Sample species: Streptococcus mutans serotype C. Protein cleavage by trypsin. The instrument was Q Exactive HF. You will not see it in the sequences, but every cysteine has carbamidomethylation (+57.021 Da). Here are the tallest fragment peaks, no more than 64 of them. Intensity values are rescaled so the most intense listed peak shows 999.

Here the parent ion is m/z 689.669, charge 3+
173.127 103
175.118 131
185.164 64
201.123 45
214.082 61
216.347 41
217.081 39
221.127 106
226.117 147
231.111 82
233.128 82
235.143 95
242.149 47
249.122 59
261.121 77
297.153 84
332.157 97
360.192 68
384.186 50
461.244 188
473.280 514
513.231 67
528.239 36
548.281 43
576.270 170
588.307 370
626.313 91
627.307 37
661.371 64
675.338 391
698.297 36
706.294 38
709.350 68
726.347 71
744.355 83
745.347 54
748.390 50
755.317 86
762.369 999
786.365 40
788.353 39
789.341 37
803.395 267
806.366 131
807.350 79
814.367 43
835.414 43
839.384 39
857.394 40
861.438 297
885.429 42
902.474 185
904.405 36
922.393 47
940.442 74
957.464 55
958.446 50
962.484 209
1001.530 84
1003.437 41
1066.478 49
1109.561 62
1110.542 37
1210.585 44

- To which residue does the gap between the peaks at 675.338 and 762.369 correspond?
  Spacing 87.031 -> serine (S), residue mass 87.032.

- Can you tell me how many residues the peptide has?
  Length: 20 residues.

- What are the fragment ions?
  175.118 (y1), 473.280 (y4), 588.307 (y5), 675.338 (y6), 762.369 (y7), 861.438 (y8), 962.484 (y9), 1109.561 (y10), 528.239 (b6), 857.394 (b9), 958.446 (b10), 744.355 (y7-H2O), 745.347 (y7-NH3), 214.082 (b3-H2O), 839.384 (b9-H2O), 173.127 (int(TV-CO)), 201.123 (int(TV)), 217.081 (int(SE)), 221.127 (int(TF-CO)), 226.117 (int(PQ)), 231.111 (int(TF-H2O)), 242.149 (int(QL)), 249.122 (int(TF)), 297.153 (int(PQA)), 384.186 (int(SPQA)), 513.231 (int(PQASE)), 626.313 (int(PQASEI))

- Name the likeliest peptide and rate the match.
  GSSPQASEITFTVSSN[Deamidated]GQLR
Estimated confidence: 99%

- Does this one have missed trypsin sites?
  No, none.